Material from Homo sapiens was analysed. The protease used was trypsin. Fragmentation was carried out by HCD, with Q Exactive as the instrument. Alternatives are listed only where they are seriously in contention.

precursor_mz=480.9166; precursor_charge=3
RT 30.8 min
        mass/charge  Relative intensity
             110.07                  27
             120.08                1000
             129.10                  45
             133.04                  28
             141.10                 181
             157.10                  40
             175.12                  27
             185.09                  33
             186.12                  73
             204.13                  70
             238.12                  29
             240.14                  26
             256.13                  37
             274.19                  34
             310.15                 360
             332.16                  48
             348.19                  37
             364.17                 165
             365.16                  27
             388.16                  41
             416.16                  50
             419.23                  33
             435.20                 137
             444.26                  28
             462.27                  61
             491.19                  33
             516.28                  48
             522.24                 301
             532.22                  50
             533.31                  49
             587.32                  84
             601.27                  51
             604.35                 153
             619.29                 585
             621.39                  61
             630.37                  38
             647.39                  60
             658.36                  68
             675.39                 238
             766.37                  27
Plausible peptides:
1) (cam)-KYLAAAFPSAC(cam)GK (low)
2) K(cam)YLAAAFPSAC(cam)GK (very low)
Positional isomers that this scan does not fully resolve.
From protein: Phosphoenolpyruvate carboxykinase, cytosolic [GTP] (PCK1, P35558)
Species: Homo sapiens
Fragment annotation for the first candidate: 120.08 (Imm-F), 129.10 (y1-H2O), 133.04 (Imm-C(cam)), 157.10 (internal PS-CO), 185.09 (internal PS), 186.12 (b1), 204.13 (y2), 238.12 (internal PSA-H2O), 256.13 (internal PSA), 310.15 (y6²⁺), 332.16 (b2-NH3), 348.19 (internal YLA), 364.17 (y3), 416.16 (internal PSAC(cam)), 419.23 (internal YLAA), 435.20 (y4), 444.26 (b3-H2O), 462.27 (b3), 516.28 (b4-NH3), 522.24 (y5), 533.31 (b4), 587.32 (b5-NH3), 601.27 (y6-H2O), 604.35 (b5), 619.29 (y6), 647.39 (a6), 658.36 (b6-NH3), 675.39 (b6)